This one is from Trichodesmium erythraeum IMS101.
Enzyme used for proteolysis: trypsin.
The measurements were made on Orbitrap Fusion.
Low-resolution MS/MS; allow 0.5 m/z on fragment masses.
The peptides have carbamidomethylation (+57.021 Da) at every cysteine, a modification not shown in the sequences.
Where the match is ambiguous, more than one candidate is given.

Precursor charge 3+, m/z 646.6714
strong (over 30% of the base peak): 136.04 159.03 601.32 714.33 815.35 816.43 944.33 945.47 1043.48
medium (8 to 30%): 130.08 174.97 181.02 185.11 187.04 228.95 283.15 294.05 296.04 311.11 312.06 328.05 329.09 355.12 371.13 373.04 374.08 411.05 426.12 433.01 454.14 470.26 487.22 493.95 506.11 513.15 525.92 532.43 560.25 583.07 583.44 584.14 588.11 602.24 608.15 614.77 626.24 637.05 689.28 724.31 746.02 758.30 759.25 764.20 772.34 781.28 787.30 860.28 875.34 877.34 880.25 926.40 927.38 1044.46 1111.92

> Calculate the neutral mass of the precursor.
1936.992 Da, calculated as (m/z − 1.00728) × 3.

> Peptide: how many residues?
A total of 17 residues.

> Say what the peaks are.
174.97 -> y1 +R; 373.04 -> y3 +VV; 187.04 -> y3^2; 487.22 -> y4 +N; 601.32 -> y5 +N; 714.33 -> y6 +L; 815.35 -> y7 +T; 944.33 -> y8 +E; 1043.48 -> y9 +V; 159.03 -> b2 +GT; 584.14 -> b5 +YFD; 355.12 -> y3-H2O; 764.20 -> b7-H2O; 877.34 -> b8-H2O; 294.05 -> a3; 136.04 -> immonium Y; 602.24 -> y5 M+1; 816.43 -> y7 M+1; 945.47 -> y8 M+1; 1044.46 -> y9 M+1

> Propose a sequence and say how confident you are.
GTYFDPTLVETLNNVVR - 0.99

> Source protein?
Putative sensor protein (Tery_4298, Q10WT1), residues 418 to 434.

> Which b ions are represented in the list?
b2 and b5.

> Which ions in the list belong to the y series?
y1, y3, y4, y5, y6, y7, y8 and y9.

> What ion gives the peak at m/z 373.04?
The identity of the m/z 373.04 peak is y3: the last 3 residues (VVR), charge 1+.